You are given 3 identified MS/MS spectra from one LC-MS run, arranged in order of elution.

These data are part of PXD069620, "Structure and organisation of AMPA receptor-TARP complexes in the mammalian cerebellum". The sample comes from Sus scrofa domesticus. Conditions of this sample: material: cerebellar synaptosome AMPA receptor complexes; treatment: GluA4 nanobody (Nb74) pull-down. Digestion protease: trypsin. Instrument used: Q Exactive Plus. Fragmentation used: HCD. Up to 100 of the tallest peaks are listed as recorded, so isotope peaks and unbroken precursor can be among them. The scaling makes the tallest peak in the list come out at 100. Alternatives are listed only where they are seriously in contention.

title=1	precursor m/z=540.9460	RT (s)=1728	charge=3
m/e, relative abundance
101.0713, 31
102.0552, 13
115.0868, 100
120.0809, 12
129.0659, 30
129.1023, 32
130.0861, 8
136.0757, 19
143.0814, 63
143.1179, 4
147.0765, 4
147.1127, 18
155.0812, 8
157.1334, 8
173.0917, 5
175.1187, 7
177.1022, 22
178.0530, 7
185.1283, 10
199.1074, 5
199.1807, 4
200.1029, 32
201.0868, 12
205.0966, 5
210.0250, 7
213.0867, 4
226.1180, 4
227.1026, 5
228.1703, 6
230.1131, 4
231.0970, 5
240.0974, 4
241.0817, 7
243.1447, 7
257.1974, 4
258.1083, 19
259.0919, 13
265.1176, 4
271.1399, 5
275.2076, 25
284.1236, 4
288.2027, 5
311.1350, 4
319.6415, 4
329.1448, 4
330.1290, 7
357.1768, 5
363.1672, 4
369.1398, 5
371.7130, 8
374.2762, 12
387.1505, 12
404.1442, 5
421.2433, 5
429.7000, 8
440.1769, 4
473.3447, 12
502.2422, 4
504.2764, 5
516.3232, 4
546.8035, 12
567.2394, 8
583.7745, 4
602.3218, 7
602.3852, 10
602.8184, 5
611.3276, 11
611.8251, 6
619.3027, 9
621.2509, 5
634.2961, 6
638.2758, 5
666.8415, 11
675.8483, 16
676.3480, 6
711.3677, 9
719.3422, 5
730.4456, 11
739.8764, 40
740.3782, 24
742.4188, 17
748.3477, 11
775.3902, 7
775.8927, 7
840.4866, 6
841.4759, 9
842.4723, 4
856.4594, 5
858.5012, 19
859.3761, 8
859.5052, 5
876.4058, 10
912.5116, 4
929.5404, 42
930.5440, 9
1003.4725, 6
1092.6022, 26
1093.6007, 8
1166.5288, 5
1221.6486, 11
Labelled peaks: y1 = 147.1127, y2 = 275.2076, y3 = 374.2762, y4 = 473.3447, y5 = 602.3852, y6 = 730.4456, y7 = 858.5012, y8 = 929.5404, y9 = 1092.6022, y9++ = 546.8035, y10 = 1221.6486, y10++ = 611.3276, y11++ = 675.8483, y12++ = 711.3677, y13++ = 739.8764, y14++ = 775.3902, b2 = 143.0814, b3 = 200.1029, b4 = 271.1399, y1-H2O = 129.1023, y1-NH3 = 130.0861, y2-H2O = 257.1974, y7-H2O = 840.4866, y7-NH3 = 841.4759, y7-NH3++ = 421.2433, y8-NH3 = 912.5116, y10-H2O++ = 602.3218, y11-H2O++ = 666.8415, a2 = 115.0868, a4 = 243.1447, AG internal = 129.0659, AE-CO internal = 173.0917, AE internal = 201.0868, VK internal = 228.1703, QE-CO internal = 230.1131, EE-CO internal = 231.0970, QE-H2O internal = 240.0974, EE-H2O internal = 241.0817, QE internal = 258.1083, EE internal = 259.0919, AGAE internal = 329.1448, AEE internal = 330.1290, QEV internal = 357.1768, YAQ internal = 363.1672, GAEE internal = 387.1505, imm Q = 101.0713, imm E = 102.0552, imm Y = 136.0757, y10-H2O++ isotope = 602.8184, y10++ isotope = 611.8251, y11++ isotope = 676.3480, y13++ isotope = 740.3782, y14++ isotope = 775.8927, y7-NH3 isotope = 842.4723, y7 isotope = 859.5052, y8 isotope = 930.5440, y9 isotope = 1093.6007
Peptide matches:
1. AAGAEEYAQQEVVKK 99%
PTMs: none; Intensity explained: 75%

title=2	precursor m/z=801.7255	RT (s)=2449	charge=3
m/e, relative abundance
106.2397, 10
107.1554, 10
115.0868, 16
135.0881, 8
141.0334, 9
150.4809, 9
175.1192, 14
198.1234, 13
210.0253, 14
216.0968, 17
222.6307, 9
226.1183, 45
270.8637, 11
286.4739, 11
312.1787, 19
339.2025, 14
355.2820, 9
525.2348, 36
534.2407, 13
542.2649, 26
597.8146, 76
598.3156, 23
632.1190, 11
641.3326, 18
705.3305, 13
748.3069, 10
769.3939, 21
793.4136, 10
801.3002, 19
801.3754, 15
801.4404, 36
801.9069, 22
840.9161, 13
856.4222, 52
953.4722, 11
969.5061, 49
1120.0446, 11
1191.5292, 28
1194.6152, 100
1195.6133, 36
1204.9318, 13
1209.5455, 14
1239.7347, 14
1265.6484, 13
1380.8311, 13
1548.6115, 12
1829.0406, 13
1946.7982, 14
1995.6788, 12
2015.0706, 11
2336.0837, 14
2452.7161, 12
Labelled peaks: y1 = 175.1192, y2 = 312.1787, y4 = 542.2649, y5 = 641.3326, y6 = 769.3939, y7 = 856.4222, y8 = 969.5061, y10 = 1194.6152, y10++ = 597.8146, y11 = 1265.6484, y15++ = 840.9161, y17++ = 953.4722, b2 = 226.1183, b13 = 1209.5455, y4-NH3 = 525.2348, b8-H2O = 705.3305, b13-H2O = 1191.5292, a2 = 198.1234, QS internal = 216.0968, PQL internal = 339.2025, y10++ isotope = 598.3156, y10 isotope = 1195.6133
Peptide matches:
1. QPGGTGPQSQEAAPQLSQVTEHR 99%
PTMs: none; Intensity explained: 62%; Source protein: Seipin (BSCL2, A0A8D0PY51)

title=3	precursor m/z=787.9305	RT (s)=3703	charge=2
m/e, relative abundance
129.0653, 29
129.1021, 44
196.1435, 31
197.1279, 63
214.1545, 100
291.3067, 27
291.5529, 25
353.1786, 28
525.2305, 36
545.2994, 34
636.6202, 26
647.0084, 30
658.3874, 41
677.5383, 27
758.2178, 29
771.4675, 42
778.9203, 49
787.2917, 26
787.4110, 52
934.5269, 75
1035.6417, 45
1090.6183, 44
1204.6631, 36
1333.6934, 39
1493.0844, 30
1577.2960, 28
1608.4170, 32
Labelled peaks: y5 = 545.2994, y6 = 658.3874, y7 = 771.4675, y8 = 934.5269, y10 = 1090.6183, y11 = 1204.6631, y12 = 1333.6934, y1-H2O = 129.1021, b3-H2O = 353.1786, b5-NH3 = 525.2305, a2 = 214.1545, p-H2O++ = 778.9203
Peptide matches:
1. QIENGVYLINGQVK 99%
PTMs: none; Intensity explained: 53%